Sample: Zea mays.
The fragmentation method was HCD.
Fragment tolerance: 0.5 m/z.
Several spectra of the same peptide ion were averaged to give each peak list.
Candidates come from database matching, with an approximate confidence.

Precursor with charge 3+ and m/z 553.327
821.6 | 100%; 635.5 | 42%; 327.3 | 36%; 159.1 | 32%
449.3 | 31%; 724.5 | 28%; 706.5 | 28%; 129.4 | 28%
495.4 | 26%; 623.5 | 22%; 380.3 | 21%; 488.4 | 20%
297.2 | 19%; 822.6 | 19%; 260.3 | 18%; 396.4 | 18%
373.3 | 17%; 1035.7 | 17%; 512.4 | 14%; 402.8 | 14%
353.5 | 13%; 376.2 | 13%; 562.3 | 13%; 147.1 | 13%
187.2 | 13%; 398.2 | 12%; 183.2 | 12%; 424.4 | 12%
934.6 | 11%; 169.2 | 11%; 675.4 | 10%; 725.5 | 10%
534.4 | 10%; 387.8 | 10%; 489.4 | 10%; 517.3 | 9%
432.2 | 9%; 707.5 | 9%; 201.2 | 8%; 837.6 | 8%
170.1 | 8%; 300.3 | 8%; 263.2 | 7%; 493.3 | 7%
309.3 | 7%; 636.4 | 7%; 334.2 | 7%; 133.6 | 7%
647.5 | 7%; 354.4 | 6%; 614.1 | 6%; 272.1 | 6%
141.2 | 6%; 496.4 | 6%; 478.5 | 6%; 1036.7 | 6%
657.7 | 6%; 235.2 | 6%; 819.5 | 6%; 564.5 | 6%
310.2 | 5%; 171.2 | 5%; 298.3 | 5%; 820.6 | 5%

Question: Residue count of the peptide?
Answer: Residue count: 14.

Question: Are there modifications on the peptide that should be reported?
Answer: Nope.

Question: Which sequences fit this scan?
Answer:
1) KVVPAQTLWFDILK | 0.99

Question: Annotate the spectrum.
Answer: y1 at 147.1, W immonium at 159.1, y3^2+ at 187.2, y2 at 260.3, b3-H2O at 309.3, b3 at 327.3, y3 at 373.3, a4 at 396.4, b4 at 424.4, y4 at 488.4, b5 at 495.4, b5 isotope at 496.4, b9^2+ at 512.4, b6 at 623.5, y5 at 635.5, y5 isotope at 636.4, b7-H2O at 706.5, b7-H2O isotope at 707.5, b7 at 724.5, b7 isotope at 725.5, b8-H2O at 819.5, y6 at 821.6, y6 isotope at 822.6, b8 at 837.6, y7 at 934.6, y8 at 1035.7, y8 isotope at 1036.7

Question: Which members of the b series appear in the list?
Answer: b3, b4, b5, b6, b7, b8 and b9.

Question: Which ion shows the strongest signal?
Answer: The ion observed at m/z 821.6 is y6. It represents the last 6 residues (WFDILK), charge 1+.